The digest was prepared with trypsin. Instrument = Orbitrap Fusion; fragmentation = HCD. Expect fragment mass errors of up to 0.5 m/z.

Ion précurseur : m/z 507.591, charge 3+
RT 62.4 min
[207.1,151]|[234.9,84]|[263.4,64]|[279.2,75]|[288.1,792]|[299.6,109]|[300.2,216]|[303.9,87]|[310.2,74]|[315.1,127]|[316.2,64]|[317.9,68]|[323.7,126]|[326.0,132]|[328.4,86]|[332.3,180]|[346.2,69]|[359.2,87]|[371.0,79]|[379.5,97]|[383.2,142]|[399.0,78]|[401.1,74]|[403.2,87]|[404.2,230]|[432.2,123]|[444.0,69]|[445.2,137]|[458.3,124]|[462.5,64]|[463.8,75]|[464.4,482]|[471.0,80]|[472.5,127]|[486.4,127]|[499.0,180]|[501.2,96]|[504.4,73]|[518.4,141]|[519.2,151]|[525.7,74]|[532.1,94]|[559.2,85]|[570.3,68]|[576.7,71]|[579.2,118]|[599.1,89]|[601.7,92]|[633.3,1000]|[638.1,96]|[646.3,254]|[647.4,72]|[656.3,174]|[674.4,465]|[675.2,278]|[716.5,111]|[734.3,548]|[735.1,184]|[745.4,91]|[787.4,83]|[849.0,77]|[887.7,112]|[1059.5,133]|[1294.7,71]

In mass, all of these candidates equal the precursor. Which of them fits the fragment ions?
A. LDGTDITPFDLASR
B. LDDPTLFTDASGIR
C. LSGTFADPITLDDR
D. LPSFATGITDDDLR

Choice D (LPSFATGITDDDLR).

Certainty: almost certain, 99%
Assignments:
ion	m/z
y2	288.1
y3	403.2
b4	445.2
y4	518.4
y5	633.3
b7-18 or y12^2	656.3
b7	674.4
y6	734.3
y6 iso1	735.1
b8	787.4